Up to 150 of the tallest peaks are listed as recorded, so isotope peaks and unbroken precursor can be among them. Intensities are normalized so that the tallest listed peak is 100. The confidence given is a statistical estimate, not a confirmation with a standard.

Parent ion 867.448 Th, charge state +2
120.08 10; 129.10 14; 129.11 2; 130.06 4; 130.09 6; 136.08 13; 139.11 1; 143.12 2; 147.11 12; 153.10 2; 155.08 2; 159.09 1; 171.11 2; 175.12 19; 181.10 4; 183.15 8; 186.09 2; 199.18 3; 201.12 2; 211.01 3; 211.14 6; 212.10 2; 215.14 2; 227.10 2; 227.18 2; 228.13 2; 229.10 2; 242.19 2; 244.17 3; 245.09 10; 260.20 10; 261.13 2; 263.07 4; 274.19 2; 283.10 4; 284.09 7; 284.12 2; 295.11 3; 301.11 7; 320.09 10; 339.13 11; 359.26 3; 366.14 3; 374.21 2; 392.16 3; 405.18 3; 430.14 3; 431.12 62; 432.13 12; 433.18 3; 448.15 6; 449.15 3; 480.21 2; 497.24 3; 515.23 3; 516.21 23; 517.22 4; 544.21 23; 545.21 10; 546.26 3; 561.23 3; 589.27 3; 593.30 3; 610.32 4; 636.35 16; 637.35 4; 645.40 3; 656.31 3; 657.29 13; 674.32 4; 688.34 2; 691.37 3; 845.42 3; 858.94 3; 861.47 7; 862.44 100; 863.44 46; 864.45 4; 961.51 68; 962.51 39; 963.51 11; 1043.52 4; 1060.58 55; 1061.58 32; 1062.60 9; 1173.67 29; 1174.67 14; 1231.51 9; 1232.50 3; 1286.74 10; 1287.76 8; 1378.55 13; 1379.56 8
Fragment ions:
175.12 y1
274.19 y2
636.35 y6
862.44 y8
961.51 y9
1060.58 y10
1173.67 y11
1286.74 y12
186.09 b2
301.11 b3
448.15 b4
561.23 b5
674.32 b6
845.42 y8-NH3
283.10 b3-H2O
284.09 b3-NH3
430.14 b4-H2O
431.12 b4-NH3
497.24 b5-CH4SO
544.21 b5-NH3
610.32 b6-CH4SO
656.31 b6-H2O
657.29 b6-NH3
858.94 parent-NH3++
143.12 int(AV-CO)
171.11 int(AV)
199.18 int(LL-CO)
227.10 int(PE)
227.18 int(LL)
261.13 int(M[Oxidation]L)
263.07 int(DM[Oxidation])
284.12 int(PEG)
320.09 int(GDM[Oxidation])
374.21 int(M[Oxidation]LL)
136.08 Y immonium
432.13 b4-NH3 isotope
449.15 b4 isotope
545.21 b5-NH3 isotope
637.35 y6 isotope
863.44 y8 isotope
864.45 y8 2nd isotope
962.51 y9 isotope
963.51 y9 2nd isotope
1061.58 y10 isotope
1174.67 y11 isotope
Suggested sequence: QGDM[Oxidation]LLVVPEGAYAVR - 0.99
Elemental formula: C76H124N20O24S
Explained intensity: 73%
Bonds covered: 10 of 15
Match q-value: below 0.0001
Neutral mass: 1732.881 Da
Stretches of unproven order: Q1-G2, P9-E10, G11-A14

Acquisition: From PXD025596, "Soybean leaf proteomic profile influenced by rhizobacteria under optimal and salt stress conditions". The sample under study is from Glycine max. Recorded for this sample: material: leaf; setting: growth chamber, vermiculite; time: 28 days after planting. Proteolytic enzyme: trypsin. Recorded on Q Exactive HF.